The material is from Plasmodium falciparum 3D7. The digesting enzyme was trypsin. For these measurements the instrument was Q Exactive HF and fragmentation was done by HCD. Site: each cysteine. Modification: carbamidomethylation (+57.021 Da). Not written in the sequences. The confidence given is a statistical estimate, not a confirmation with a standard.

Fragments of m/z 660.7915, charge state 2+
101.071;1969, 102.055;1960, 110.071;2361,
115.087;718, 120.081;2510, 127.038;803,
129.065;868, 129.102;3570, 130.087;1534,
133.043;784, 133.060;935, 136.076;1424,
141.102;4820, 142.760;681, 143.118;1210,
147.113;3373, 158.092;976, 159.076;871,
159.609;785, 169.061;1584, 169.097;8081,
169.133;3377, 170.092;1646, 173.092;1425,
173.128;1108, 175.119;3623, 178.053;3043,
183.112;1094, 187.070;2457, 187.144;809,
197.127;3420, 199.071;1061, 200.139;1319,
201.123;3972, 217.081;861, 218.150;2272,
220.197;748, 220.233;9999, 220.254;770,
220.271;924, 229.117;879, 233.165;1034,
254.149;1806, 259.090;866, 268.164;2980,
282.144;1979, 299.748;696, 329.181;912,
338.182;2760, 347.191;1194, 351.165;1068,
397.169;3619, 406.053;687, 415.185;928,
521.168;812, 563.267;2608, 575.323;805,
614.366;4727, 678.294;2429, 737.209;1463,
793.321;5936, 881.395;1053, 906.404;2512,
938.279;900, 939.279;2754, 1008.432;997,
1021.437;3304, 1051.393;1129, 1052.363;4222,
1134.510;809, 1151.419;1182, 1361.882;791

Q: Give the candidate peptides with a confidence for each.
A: {"EGLDIDDSEEAK": 0.99}

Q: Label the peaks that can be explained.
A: 102.06 (a1), 129.10 (y1-H2O), 130.09 (y1-NH3), 147.11 (y1), 159.08 (a2), 169.06 (b2-H2O), 187.07 (b2), 200.14 (y2-H2O), 201.12 (y2-NH3), 218.15 (y2), 282.14 (b3-H2O), 329.18 (y3-H2O), 347.19 (y3), 397.17 (y7 2+), 415.19 (b4), 563.27 (y5), 678.29 (y6), 793.32 (y7), 906.40 (y8), 1021.44 (y9), 1134.51 (y10)

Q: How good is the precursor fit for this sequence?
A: With a calculated m/z of 660.7937, the error comes to -3.3 ppm.

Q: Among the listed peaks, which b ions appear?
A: b2 and b4.

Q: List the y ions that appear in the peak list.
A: y1, y2, y3, y5, y6, y7, y8, y9 and y10.

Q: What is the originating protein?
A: Heat shock protein 90 (PF3D7_0708400, Q8IC05), residues 566 to 577.